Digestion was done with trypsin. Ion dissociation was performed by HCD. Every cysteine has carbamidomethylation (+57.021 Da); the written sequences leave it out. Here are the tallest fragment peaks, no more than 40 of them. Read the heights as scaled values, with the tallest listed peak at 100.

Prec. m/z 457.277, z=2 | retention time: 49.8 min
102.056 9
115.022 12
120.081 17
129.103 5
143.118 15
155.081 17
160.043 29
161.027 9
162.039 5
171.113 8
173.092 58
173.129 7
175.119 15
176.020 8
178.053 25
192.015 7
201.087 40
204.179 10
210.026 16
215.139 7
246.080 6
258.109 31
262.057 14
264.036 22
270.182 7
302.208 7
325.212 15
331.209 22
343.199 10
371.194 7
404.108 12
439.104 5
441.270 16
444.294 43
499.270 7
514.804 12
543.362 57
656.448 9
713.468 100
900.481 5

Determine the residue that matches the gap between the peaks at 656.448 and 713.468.
Delta = 57.020; match: glycine (G) (residue mass 57.021).

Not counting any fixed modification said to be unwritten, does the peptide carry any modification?
Nope.

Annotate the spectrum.
175.119 -> y1 +R | 331.209 -> y3 +GV | 444.294 -> y4 +I | 543.362 -> y5 +V | 656.448 -> y6 +L | 713.468 -> y7 +G | 201.087 -> b2 +AE | 258.109 -> b3 +G | 371.194 -> b4 +L | 173.092 -> a2 | 343.199 -> a4 | 143.118 -> int. GL-CO | 171.113 -> int. GL | 270.182 -> int. GLV | 102.056 -> imm(E)

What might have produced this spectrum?
AEGLVIGVR, 99%

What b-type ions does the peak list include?
b2, b3 and b4.

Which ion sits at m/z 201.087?
The identity of the m/z 201.087 peak is b2: the first 2 residues (AE), charge 1+.

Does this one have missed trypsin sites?
There are none.